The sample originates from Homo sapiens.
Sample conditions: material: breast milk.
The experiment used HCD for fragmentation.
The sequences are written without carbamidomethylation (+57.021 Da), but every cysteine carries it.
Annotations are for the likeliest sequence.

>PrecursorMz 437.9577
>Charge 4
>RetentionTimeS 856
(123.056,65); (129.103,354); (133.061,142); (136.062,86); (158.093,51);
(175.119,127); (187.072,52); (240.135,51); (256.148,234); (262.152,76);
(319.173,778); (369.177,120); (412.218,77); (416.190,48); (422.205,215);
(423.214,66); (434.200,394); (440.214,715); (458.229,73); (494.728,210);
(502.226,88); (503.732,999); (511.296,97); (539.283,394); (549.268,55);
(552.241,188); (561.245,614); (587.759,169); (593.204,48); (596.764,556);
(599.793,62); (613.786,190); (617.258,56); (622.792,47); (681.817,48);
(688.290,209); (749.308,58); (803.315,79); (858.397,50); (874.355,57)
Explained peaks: 175.119 y1+ | 262.152 y2+ | 319.173 y3+ | 434.200 y4+ | 749.308 y7+ | 503.732 y9++ | 561.245 y10++ | 596.764 y11++ | 681.817 y13++ | 458.229 b4+ | 622.792 b11++ | 158.093 y1-NH3+ | 416.190 y4-H2O+ | 617.258 y6-NH3+ | 494.728 y9-H2O++ | 552.241 y10-H2O++ | 587.759 y11-H2O++ | 369.177 b3-H2O+ | 440.214 b4-H2O+ | 539.283 b5-H2O+ | 549.268 b10-H2O++ | 613.786 b11-H2O++ | 187.072 int AD | 502.226 int TRDQ(+0.98)
Possible sequences:
1) EEKAVADTRDQ(+0.98)ADGSR [99%]
Modified residues: deamidation on Q11; Theoretical neutral mass: 1747.7973 Da; Share of listed intensity explained: 76%; Bonds covered: 11 of 15; From protein: Polymeric immunoglobulin receptor (PIGR, P01833); Protein's organism: Homo sapiens